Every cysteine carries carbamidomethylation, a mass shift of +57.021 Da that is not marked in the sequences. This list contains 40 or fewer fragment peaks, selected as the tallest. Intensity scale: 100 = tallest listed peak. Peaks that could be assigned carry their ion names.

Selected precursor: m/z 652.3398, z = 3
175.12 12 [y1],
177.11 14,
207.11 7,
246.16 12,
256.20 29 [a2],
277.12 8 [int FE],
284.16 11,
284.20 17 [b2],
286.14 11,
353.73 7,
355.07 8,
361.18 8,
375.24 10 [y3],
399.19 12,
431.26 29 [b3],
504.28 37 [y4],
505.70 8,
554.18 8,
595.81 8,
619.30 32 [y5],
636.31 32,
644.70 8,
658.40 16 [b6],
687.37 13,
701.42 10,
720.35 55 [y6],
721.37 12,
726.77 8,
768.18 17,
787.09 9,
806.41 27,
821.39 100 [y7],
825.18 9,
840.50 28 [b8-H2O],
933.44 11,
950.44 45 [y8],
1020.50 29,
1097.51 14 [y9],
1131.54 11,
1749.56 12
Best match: [+42.0106]-KLFIGGLSFETTDESLR (98%)
Modifications: acetylation on the N-terminus | Precursor error: -3.7 ppm | Order not shown by the fragments: K1-L2, I4-G6, L7-S8, S15-L16

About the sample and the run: Sample species: Homo sapiens. The sample: run type: fraction series; strain: Jurkat; material: cell lysate; extract: ubiquitinated peptides (COFRADIC enrichment); method: Q Exactive. The protease here was trypsin. Fragmented using HCD.